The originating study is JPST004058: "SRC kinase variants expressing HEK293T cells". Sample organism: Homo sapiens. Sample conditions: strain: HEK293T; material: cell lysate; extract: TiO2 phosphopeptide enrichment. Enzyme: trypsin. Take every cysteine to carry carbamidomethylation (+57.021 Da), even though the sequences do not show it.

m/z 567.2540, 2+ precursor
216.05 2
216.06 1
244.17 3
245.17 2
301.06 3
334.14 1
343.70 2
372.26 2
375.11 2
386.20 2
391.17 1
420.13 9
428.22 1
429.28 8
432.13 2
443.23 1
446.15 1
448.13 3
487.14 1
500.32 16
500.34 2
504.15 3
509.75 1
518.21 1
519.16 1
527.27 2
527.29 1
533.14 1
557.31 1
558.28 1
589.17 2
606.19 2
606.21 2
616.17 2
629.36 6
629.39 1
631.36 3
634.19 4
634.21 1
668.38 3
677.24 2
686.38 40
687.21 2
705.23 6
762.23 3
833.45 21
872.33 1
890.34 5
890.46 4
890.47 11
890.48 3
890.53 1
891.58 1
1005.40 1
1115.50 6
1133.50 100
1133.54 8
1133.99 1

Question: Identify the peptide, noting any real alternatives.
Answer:
1. Y(+79.97)GFGEAGKPK 99%

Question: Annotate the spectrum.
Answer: 244.17 y2, 372.26 y3, 429.28 y4, 500.32 y5, 629.36 y6, 686.38 y7, 343.70 y7++, 833.45 y8, 890.47 y9, 301.06 b2, 448.13 b3, 634.19 b5, 705.23 b6, 890.34 b8, 668.38 y7-H2O, 487.14 b4-H2O, 616.17 b5-H2O, 687.21 b6-H2O, 872.33 b8-H2O, 420.13 a3, 606.19 a5, 677.24 a6, 1133.50 prec, 334.14 internal FGE

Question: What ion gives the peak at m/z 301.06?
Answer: m/z 301.06 is due to b2, that is, the first 2 residues (YG), charge 1+.

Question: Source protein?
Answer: Peptidyl-prolyl cis-trans isomerase FKBP5 (FKBP5, Q13451), residues 223 to 232.

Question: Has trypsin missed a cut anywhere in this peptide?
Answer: No.

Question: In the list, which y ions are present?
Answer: y2, y3, y4, y5, y6, y7, y8 and y9.